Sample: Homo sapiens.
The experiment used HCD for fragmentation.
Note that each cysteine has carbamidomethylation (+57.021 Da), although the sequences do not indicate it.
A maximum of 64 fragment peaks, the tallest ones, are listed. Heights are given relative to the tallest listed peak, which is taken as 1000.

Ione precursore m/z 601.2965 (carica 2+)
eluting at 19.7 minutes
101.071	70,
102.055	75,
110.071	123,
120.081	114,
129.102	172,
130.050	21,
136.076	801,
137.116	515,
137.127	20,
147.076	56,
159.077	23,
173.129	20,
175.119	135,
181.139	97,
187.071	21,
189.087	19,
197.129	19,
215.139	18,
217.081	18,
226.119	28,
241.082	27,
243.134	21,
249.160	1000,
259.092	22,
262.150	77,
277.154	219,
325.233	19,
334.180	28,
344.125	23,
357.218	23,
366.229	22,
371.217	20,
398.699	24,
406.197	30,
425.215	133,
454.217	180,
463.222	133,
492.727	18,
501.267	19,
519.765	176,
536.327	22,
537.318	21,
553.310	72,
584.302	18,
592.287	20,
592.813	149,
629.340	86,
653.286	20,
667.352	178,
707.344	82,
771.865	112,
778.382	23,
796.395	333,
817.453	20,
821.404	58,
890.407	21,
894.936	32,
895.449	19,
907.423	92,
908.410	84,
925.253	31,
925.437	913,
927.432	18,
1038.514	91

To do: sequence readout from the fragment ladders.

Precursor (2+) at m/z 601.2965: neutral mass 1200.578 Da.

Here is the y series, read from the C-terminus and starting from water plus a proton (19.018):
y1 175.119: +156.101 = R
y2 262.150: +87.031 = S
y3 425.215: +163.065 = Y
y4 553.310: +128.095 = K
y5 667.352: +114.042 = N
y6 796.395: +129.043 = E
y7 925.437: +129.042 = E
y8 1038.514: +113.077 = L/I
From: last y ion; to: whole peptide (MH+); difference: 163.07 = Y

Reading the b ions from the N-terminus, with a proton (1.007) as the start:
b2 277.154: +276.147 = a gap, perhaps L/I + Y
b3 406.197: +129.043 = E

Match: YIEENKYSR, calculated mass 1200.578 Da. Caveat: nothing in these steps tells L from I.

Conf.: 99%
Identified fragments: 102.06 is Imm-E; 136.08 is Imm-Y; 175.12 is y(1); 215.14 is internal-IE-CO; 241.08 is internal-EE-H2O; 243.13 is internal-IE; 249.16 is a(2); 259.09 is internal-EE; 262.15 is y(2); 277.15 is b(2); 334.18 is y(5) 2+; 398.70 is y(6) 2+; 406.20 is b(3); 425.22 is y(3); 454.22 is y(7)-H2O 2+; 463.22 is y(7) 2+; 519.77 is y(8) 2+; 553.31 is y(4); 592.29 is prec-H2O 2+; 667.35 is y(5); 778.38 is y(6)-H2O; 796.40 is y(6); 907.42 is y(7)-H2O; 908.41 is y(7)-NH3; 925.44 is y(7); 1038.51 is y(8)